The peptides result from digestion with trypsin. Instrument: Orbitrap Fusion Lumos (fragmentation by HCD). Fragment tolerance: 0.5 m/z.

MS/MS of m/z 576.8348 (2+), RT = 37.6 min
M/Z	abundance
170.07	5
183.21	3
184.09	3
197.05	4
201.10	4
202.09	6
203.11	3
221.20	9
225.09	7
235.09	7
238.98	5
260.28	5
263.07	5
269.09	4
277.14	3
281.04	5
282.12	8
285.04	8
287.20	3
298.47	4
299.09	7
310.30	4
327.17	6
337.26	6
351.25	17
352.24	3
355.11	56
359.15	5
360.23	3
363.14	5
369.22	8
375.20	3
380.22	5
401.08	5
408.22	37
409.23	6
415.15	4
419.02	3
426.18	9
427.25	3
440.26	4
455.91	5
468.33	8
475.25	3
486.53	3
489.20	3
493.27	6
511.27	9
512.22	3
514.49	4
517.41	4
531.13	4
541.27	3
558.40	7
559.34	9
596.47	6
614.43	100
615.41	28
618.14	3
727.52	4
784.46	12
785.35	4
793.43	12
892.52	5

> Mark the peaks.
197.05 = a2, 225.09 = b2, 260.28 = y2, 282.12 = b3, 351.25 = b4-18, 359.15 = y3, 369.22 = b4, 408.22 = b5-18, 426.18 = b5, 427.25 = b5 M+1, 511.27 = a6, 517.41 = y5, 614.43 = y6, 615.41 = y6 M+1, 727.52 = y7, 784.46 = y8, 785.35 = y8 M+1

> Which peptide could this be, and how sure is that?
[-17.0265]-QIGSGIPGTVLK
Assignment confidence: 99%